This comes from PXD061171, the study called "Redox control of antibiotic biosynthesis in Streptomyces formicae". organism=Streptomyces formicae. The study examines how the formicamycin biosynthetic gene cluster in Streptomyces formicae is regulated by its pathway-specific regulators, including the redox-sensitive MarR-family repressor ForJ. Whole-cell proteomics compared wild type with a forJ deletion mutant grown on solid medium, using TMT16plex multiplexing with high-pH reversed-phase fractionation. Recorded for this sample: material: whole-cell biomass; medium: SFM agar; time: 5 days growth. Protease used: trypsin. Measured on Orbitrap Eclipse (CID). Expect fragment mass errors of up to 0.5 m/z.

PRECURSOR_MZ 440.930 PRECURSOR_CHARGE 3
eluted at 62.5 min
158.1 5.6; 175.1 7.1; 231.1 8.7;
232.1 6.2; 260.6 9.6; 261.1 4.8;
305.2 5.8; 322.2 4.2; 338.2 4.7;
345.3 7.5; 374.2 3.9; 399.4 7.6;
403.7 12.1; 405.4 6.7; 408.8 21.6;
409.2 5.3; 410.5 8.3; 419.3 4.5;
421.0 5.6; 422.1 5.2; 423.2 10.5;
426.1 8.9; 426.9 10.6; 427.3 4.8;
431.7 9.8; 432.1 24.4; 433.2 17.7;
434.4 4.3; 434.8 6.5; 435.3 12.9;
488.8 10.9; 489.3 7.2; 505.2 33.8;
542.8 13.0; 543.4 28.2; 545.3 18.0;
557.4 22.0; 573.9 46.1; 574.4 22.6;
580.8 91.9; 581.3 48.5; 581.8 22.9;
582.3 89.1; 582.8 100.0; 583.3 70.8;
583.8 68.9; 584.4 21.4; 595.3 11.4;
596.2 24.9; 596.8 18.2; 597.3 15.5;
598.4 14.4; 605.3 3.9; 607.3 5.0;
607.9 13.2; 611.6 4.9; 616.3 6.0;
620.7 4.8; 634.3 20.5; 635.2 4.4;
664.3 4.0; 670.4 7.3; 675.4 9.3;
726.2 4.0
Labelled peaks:
  175.1 y1 +R
  345.3 y3 +LG
  505.2 y4 +C[+57.0215]
  634.3 y5 +E
  374.2 y6(2+) +L
  231.1 b1(2+) +[+304.2071]-R
  574.4 b2 +L
  408.8 b4(2+) +LE
  488.8 b5(2+) +C[+57.0215]
  545.3 b6(2+) +L
  573.9 b7(2+) +G
  158.1 y1-17
  557.4 b2-17
  435.3 precursor-18(3+)
  635.2 y5 isotope
Peptide: [+304.2071]-RLLEC[+57.0215]LGR (99%)
Modified residues: a TMTpro tag on the N-terminus and carbamidomethylation on C5 | Molecular formula: C50[13C]7H102N16[15N]2O15S | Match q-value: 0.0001